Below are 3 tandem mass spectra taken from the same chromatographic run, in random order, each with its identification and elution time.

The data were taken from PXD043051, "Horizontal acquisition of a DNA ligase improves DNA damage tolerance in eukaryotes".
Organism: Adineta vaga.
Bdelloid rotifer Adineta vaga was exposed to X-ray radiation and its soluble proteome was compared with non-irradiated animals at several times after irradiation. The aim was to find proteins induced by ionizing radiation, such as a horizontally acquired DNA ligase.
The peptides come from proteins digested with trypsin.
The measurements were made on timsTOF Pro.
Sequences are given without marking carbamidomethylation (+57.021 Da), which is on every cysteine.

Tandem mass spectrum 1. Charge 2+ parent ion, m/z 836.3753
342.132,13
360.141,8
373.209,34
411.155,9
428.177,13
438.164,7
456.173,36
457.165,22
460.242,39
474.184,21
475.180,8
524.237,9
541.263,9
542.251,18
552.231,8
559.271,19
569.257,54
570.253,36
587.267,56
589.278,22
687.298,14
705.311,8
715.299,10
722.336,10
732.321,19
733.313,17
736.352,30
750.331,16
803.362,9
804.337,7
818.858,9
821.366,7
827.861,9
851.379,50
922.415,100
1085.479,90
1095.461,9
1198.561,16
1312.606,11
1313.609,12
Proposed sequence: ETQ[+0.9840]NLYADFESPEK
Certainty: good, 90%
Ions assigned:
342.13 b3-H2O
360.14 b3
373.21 y3
456.17 b4-H2O
460.24 y4
474.18 b4
559.27 a5
569.26 b5-H2O
587.27 b5
589.28 y5
722.34 a6
732.32 b6-H2O
736.35 y6
750.33 b6
803.36 b7-H2O
804.34 b7-NH3
821.37 b7
827.86 precursor-NH3++
851.38 y7
922.42 y8
1085.48 y9
1198.56 y10
1312.61 y11
1313.61 y11 isotope
Retention time: 52.0 min

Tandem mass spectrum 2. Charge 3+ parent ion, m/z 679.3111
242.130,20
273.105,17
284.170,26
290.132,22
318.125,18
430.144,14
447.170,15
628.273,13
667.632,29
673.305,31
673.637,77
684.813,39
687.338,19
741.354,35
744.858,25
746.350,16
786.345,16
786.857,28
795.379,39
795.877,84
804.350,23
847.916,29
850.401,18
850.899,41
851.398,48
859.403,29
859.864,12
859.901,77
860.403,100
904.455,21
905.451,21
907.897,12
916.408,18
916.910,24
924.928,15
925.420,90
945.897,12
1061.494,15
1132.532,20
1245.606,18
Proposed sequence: WMETN[+0.9840]QLAEKDEFEHK
Certainty: good, 90%
Runners-up: WMETNQ[+0.9840]LAEKDEFEHK [speculative, 5%]
Ions assigned under the best match:
284.17 y2
290.13 a2
318.13 b2
447.17 b3
673.31 precursor-H2O+++
673.64 precursor-NH3+++
687.34 y11++
744.86 y12++
786.35 y6-H2O
786.86 y13-NH3++
795.38 y13++
804.35 y6
850.90 y14-H2O++
851.40 y14-NH3++
859.90 y14++
860.40 y14++ isotope
916.41 y15-H2O++
916.91 y15-NH3++
925.42 y15++
1061.49 y8
1132.53 y9
1245.61 y10
Retention time: 39.6 min

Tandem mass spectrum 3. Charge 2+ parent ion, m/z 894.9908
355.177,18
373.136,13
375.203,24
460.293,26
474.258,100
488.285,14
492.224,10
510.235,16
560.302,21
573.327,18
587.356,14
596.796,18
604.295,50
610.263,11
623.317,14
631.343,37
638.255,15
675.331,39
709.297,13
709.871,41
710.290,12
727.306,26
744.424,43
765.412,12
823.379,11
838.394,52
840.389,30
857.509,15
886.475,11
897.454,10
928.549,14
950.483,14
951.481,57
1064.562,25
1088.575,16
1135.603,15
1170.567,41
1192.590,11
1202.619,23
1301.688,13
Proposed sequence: IFGGIVNCAIIANGIEK
Certainty: firm, 99%
Ions assigned:
375.20 b4
460.29 a5
488.29 b5
560.30 y5
587.36 b6
631.34 y6
744.42 y7
857.51 y8
886.48 precursor-NH3++
928.55 y9
1088.58 y10
1202.62 y11
1301.69 y12
Retention time: 75.5 min